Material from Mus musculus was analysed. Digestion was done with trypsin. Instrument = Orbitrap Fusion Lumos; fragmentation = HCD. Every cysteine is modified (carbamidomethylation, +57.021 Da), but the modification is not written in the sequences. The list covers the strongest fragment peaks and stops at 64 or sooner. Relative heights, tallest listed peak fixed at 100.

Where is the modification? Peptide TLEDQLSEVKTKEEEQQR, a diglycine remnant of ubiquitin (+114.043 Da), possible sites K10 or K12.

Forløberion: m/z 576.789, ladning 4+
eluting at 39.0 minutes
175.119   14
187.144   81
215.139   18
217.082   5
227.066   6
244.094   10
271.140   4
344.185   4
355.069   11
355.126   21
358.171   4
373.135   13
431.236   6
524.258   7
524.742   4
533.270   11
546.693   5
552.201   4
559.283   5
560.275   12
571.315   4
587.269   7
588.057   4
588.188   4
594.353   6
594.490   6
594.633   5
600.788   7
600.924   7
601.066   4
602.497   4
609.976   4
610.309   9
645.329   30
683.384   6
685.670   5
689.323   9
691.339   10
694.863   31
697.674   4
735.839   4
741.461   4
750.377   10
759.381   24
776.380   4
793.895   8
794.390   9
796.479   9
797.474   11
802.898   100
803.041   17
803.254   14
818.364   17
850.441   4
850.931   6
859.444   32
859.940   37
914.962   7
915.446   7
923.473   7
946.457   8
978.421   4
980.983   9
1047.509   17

The modification sits at K10, so the peptide is TLEDQLSEVK[GG]TKEEEQQR. The site that agrees with y8++ at 524.258, y7 at 946.457 and y8 at 1047.509 is K10 and not K12.

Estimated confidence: high
Ions assigned: y1 at 175.119; a2 at 187.144; b2 at 215.139; int(SE) at 217.082; int(DQ) at 244.094; b3 at 344.185; int(EDQ-H2O) at 355.126; int(EDQ) at 373.135; y3 at 431.236; y8++ at 524.258; y4 at 560.275; b5 at 587.269; y9++ at 645.329; y5 at 689.323; y10++ at 694.863; y11-H2O++ at 750.377; y11++ at 759.381; y12-H2O++ at 793.895; y12-NH3++ at 794.390; y12++ at 802.898; y6 at 818.364; y13-H2O++ at 850.441; y13-NH3++ at 850.931; y13++ at 859.444; y13++ isotope at 859.940; y14-NH3++ at 914.962; y14++ at 923.473; y7 at 946.457; y15++ at 980.983; y8 at 1047.509